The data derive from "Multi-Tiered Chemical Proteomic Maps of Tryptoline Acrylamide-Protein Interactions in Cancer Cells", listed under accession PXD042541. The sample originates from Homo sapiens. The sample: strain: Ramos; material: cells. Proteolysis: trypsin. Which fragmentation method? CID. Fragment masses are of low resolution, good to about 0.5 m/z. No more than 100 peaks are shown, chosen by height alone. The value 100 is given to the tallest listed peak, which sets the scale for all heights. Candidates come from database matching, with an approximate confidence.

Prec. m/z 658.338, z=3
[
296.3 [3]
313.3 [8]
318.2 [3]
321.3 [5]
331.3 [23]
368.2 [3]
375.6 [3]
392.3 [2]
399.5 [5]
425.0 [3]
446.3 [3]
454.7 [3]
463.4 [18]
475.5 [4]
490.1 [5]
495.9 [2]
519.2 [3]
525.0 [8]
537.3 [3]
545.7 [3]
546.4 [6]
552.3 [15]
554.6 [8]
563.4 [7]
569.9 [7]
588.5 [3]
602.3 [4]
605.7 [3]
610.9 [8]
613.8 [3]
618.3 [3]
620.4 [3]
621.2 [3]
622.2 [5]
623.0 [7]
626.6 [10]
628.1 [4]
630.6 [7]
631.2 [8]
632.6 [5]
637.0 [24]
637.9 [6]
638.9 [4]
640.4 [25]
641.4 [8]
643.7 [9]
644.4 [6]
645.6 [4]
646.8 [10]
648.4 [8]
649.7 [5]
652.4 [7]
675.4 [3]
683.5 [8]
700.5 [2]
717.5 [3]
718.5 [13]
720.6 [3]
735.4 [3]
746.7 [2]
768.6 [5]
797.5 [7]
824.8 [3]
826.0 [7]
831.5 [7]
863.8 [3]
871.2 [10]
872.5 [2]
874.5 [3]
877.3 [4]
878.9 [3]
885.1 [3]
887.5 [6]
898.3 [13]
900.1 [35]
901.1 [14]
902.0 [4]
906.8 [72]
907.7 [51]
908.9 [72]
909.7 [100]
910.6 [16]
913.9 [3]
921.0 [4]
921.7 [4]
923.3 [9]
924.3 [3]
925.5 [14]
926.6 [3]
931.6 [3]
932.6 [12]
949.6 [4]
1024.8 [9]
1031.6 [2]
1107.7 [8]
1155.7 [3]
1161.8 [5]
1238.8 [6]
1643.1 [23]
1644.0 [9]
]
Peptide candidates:
- [+304.2071]-SC[+57.0215]MNQVTISTTDRR (99%)
PTMs: a TMTpro tag on the N-terminus and carbamidomethylation on C2; Elemental formula: C72[13C]7H138N24[15N]2O28S2; Matched intensity: 30%; Cleavages seen: 12 of 13; Order taken from the database: none
Ions assigned: 331.3: y2+; 446.3: y3+; 648.4: y5+; 949.6: y8+; 475.5: y8++; 525.0: y9++; 392.3: b1+; 552.3: b2+; 683.5: b3+; 797.5: b4+; 925.5: b5+; 463.4: b5++; 1024.8: b6+; 563.4: b7++; 1238.8: b8+; 1643.1: b12+; 900.1: b13++; 313.3: y2-H2O+; 717.5: y6-H2O+; 718.5: y6-NH3+; 931.6: y8-H2O+; 932.6: y8-NH3+; 637.0: y11-H2O++; 1107.7: b7-H2O+; 610.9: b8-H2O++; 926.6: b5+ isotope; 1644.0: b12+ isotope